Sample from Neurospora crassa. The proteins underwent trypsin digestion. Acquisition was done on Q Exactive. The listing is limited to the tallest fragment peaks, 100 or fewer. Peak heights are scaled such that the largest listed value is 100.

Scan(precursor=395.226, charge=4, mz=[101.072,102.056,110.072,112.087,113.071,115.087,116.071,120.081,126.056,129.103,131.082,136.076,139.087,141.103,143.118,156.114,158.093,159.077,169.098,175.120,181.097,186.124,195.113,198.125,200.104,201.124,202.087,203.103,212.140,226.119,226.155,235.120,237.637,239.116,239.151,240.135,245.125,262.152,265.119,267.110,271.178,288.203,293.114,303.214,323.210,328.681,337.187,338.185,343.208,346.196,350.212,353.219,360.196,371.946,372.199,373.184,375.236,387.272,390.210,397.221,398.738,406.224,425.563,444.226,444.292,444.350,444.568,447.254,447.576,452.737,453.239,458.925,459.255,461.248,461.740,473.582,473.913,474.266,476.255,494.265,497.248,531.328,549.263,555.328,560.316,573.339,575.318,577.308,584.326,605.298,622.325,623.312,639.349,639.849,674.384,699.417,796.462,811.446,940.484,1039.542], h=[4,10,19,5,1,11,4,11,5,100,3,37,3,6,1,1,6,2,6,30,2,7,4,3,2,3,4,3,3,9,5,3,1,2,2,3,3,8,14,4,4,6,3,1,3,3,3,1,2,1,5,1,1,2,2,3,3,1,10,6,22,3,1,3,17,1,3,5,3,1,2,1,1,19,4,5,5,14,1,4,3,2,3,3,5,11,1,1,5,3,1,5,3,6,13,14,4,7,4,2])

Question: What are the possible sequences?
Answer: {"GKPQKVEHTEGVLR": 0.99}

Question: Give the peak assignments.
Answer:
- imm(Q), 101.072
- imm(E), 102.056
- imm(H), 110.072
- imm(R-NH3), 112.087
- y1-NH3, 158.093
- b2-NH3, 169.098
- y1, 175.120
- b2, 186.124
- y2-NH3, 271.178
- y2, 288.203
- y3, 387.272
- y7-H2O^2+, 397.221
- y7^2+, 406.224
- y4, 444.292
- y8-H2O^2+, 461.740
- b9-H2O^2+, 494.265
- y5-H2O, 555.328
- y5, 573.339
- y10-H2O^2+, 575.318
- y10^2+, 584.326
- y11-H2O^2+, 639.349
- y11-NH3^2+, 639.849
- y6, 674.384
- y7, 811.446
- y8, 940.484
- y9, 1039.542

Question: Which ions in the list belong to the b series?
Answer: b2.

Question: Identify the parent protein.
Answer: ATP citrate synthase (NCU06783, V5IN52), residues 109 to 122.

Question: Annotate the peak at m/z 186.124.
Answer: You are looking at b2 at m/z 186.124, which corresponds to the first 2 residues (GK), charge 1+.